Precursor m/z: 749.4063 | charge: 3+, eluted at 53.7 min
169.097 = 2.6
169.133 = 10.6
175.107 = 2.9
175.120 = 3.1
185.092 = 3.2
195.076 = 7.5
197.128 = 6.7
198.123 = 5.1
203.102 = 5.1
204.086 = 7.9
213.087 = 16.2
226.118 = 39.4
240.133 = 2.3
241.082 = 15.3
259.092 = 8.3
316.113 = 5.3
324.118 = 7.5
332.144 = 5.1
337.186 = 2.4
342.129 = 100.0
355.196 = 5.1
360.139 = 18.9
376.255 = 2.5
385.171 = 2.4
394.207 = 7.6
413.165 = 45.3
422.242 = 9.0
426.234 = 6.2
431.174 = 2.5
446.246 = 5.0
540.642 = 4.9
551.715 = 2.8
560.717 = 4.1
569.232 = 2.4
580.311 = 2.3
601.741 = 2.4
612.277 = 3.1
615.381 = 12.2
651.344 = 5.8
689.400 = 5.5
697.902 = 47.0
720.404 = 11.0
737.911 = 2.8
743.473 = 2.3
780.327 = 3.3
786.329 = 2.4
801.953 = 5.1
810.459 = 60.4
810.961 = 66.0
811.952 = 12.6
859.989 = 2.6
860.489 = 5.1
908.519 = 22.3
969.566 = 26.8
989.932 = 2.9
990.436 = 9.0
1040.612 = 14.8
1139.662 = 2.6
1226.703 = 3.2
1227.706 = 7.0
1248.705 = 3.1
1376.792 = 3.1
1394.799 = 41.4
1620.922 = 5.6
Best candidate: [+42.0106]-SETAPVPQPASVAPEKPAATKK
Match probability: 99%
Modifications: acetylation on the N-terminus
Chemical formula: C99H164N26O33
Precursor mass error: +0.7 ppm
Cleavages seen: 13 of 21
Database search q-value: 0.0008
Organism: Rattus norvegicus
Measured neutral mass: 2245.197 Da
Order taken from the database: S1-E2, P7-Q8, P9-A10, P14-E15, P17-A19, T20-K22
Assigned peaks:
342.129  b3-18
810.961  y16^2+ 13C
810.459  y16^2+
697.902  y14^2+
413.165  b4-18
1394.799  y14
226.118  int. PQ
969.566  y9
908.519  y18^2+
360.139  b3
241.082  b2-18
1040.612  y10
615.381  y6
169.133  int. PV-28
422.242  int. PVPQ
259.092  b2
394.207  int. PQPA
197.128  int. PV
426.234  int. APEK
689.400  y14-17^2+
332.144  a3
198.123  int. PQ-28
801.953  y16-17^2+
860.489  y17^2+ 13C
355.196  int. PEK
1226.703  y12
1376.792  y14-18
859.989  y17^2+
1139.662  y11
169.097  int. AP
376.255  y3
431.174  b4
337.186  int. PEK-18
240.133  int. PAA
580.311  int. PQPASV
743.473  y7

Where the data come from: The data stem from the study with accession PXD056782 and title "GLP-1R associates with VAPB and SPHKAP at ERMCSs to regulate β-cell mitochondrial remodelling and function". Taxonomy: Rattus norvegicus. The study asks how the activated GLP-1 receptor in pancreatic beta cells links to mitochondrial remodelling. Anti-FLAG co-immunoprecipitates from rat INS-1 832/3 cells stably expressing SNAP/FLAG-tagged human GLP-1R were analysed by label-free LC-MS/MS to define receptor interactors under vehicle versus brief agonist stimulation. Anti-FLAG bead pull-down of SNAP/FLAG-hGLP-1R from INS-1 832/3 lysates; on-bead trypsin digestion in 1 M urea, C18 desalting; nano-LC on 75 cm C18 column, 90 min gradient; Q Exactive positive-mode DDA top-12 HCD. Peptides were generated by digestion with trypsin. For these measurements the instrument was Q Exactive and fragmentation was done by HCD.